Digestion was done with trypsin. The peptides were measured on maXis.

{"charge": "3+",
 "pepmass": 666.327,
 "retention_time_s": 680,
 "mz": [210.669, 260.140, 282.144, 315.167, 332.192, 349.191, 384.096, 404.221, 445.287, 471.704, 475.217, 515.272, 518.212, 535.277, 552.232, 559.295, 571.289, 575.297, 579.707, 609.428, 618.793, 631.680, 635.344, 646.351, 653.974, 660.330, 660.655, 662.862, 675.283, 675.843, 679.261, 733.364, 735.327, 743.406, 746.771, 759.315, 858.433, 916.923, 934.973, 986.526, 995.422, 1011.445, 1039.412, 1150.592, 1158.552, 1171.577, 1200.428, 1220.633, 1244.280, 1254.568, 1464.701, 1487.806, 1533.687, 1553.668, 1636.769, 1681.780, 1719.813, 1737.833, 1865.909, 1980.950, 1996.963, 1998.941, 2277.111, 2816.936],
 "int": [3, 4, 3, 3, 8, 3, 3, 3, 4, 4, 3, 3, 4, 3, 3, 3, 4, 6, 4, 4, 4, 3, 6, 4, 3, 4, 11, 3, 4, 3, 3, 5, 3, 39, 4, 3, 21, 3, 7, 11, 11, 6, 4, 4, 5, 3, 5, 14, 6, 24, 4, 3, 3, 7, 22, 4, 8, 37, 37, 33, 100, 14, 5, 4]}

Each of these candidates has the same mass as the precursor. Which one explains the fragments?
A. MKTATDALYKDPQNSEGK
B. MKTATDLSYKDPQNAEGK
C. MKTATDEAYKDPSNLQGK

MKTATDEAYKDPSNLQGK, labeled C. Ion matches (b and y): 5 for A, 7 for B and 14 for C.

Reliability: almost certain
Annotation: y3 332.192, y6 646.351, y7 743.406, y8 858.433, y9 986.526, y10++ 575.297, y11 1220.633, y13 1464.701, y15 1636.769, y16 1737.833, y17 1865.909, b2 260.140, b9 1011.445, b11 1254.568, y3-NH3 315.167, y16-H2O 1719.813, b5-H2O 515.272, b17-H2O++ 916.923, prec-H2O+++ 660.330, prec-NH3+++ 660.655, prec 1996.963